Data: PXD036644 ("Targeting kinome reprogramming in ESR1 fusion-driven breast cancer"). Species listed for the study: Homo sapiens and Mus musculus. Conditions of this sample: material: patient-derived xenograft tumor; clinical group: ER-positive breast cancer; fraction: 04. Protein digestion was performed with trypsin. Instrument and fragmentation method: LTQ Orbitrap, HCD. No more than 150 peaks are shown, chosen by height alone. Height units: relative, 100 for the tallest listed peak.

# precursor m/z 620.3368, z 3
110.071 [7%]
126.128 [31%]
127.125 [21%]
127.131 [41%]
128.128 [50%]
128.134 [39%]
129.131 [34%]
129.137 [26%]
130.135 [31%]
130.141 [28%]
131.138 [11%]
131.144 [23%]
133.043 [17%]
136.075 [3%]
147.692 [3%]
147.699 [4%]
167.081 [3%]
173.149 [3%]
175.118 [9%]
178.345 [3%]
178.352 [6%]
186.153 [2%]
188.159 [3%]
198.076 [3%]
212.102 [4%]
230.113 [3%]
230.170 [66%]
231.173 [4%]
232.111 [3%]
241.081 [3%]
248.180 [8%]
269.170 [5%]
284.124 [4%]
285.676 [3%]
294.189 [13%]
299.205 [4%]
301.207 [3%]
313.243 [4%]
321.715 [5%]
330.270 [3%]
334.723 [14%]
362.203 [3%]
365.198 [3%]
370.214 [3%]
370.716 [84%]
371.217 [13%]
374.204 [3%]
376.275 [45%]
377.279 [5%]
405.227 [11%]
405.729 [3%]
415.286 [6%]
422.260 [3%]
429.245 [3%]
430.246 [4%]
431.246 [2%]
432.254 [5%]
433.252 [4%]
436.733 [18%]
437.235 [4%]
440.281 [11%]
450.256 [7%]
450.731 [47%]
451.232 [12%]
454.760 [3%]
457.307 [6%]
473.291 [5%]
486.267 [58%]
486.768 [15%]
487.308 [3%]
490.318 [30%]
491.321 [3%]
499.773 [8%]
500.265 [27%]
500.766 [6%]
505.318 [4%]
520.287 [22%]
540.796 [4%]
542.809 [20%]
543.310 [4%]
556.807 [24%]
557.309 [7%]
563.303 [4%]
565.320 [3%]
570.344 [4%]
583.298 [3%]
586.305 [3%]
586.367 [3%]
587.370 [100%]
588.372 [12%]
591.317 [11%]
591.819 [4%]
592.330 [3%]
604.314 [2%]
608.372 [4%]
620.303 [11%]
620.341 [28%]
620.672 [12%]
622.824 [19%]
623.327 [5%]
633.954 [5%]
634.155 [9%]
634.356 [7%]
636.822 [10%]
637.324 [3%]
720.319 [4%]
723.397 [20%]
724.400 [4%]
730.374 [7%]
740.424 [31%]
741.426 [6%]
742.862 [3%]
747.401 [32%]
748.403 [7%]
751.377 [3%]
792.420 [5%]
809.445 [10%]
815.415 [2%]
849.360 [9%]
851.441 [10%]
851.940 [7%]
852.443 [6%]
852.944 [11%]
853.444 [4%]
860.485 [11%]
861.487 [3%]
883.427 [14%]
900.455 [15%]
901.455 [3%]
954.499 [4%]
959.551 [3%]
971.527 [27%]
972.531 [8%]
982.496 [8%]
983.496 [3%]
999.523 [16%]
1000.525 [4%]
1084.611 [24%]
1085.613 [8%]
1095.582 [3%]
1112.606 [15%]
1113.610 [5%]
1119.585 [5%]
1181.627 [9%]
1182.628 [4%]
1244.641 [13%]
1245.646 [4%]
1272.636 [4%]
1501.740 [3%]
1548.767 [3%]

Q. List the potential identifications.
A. (+229.16)-ARPADC(+57.02)VLC(+57.02)PNK(+229.16)
Estimated confidence: 0.99

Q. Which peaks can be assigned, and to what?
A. y1 at 376.275, y2 at 490.318, y3 at 587.370, y3++ at 294.189, y4 at 747.401, y4++ at 374.204, y5 at 860.485, y6 at 959.551, y7 at 1119.585, b1 at 301.207, b2 at 457.307, b5 at 740.424, b5++ at 370.716, b6 at 900.455, b6++ at 450.731, b7 at 999.523, b7++ at 500.265, b8 at 1112.606, b8++ at 556.807, b9 at 1272.636, b9++ at 636.822, y2-NH3 at 473.291, y3-NH3 at 570.344, y3-NH3++ at 285.676, y4-NH3 at 730.374, b2-NH3 at 440.281, b3-NH3++ at 269.170, b4-NH3 at 608.372, b5-NH3 at 723.397, b5-NH3++ at 362.203, b6-NH3 at 883.427, b7-NH3 at 982.496, b8-NH3 at 1095.582, a7 at 971.527, a8 at 1084.611, a9 at 1244.641, prec+++ at 620.341, int PN at 212.102, int PAD at 284.124, imm. C(cam) at 133.043, intact tag at 230.170, tag reporter at 126.128, tag reporter at 127.125, tag reporter at 127.131, tag reporter at 128.128, tag reporter at 128.134, tag reporter at 129.131, tag reporter at 129.137, tag reporter at 130.135, tag reporter at 130.141, tag reporter at 131.138, tag reporter at 131.144, intact tag M+1 at 231.173, b5++ M+1 at 371.217, y1 M+1 at 377.279, b6++ M+1 at 451.232, y2 M+1 at 491.321, b7++ M+1 at 500.766, b8++ M+1 at 557.309, y3 M+1 at 588.372, prec+++ M+1 at 620.672, b9++ M+1 at 637.324, b5-NH3 M+1 at 724.400, b5 M+1 at 741.426, y4 M+1 at 748.403, y5 M+1 at 861.487, b6 M+1 at 901.455, a7 M+1 at 972.531, b7-NH3 M+1 at 983.496, b7 M+1 at 1000.525, a8 M+1 at 1085.613, b8 M+1 at 1113.610, a9 M+1 at 1245.646

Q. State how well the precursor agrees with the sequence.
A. m/z calculated: 620.3392. Resulting error: -3.9 ppm.

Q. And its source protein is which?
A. Bromodomain-containing protein 1 (BRD1, O95696, Homo sapiens), residues 266 to 277; number of other genes with the same peptide: 1.